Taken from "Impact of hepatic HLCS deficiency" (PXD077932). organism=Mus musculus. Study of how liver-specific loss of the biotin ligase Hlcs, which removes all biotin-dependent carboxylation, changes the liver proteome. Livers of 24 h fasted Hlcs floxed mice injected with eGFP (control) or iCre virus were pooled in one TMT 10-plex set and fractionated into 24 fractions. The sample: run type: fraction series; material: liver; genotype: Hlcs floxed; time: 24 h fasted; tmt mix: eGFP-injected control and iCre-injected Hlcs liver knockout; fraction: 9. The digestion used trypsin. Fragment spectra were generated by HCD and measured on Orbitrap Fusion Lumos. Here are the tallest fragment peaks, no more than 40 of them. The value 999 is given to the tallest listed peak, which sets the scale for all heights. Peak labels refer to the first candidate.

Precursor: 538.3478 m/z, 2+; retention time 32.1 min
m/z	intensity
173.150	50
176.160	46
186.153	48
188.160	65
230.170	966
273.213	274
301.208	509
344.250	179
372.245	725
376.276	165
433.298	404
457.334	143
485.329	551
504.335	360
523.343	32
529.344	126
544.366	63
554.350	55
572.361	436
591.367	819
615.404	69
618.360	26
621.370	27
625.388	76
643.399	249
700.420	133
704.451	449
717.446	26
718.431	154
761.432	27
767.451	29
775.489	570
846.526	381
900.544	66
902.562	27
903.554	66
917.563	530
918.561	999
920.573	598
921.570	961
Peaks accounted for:
376.276  y1 +K[TMT6plex]
433.298  y2 +G
504.335  y3 +A
591.367  y4 +S
704.451  y5 +L
775.489  y6 +A
301.208  b1 +[TMT6plex]-A
372.245  b2 +A
485.329  b3 +L
572.361  b4 +S
643.399  b5 +A
700.420  b6 +G
554.350  b4-H2O
625.388  b5-H2O
273.213  a1
344.250  a2
457.334  a3
544.366  a4
615.404  a5
529.344  parent-H2O^2
230.170  whole tag
ID: [TMT6plex]-AALSAGK[TMT6plex] - confident
Chemical formula: C42[13C]8H88N10[15N]2O13
Mass error: +0.7 ppm
Backbone bonds with an ion: 6 of 6
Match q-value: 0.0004
Neutral mass: 1074.681 Da
Residues whose order the peaks leave open: none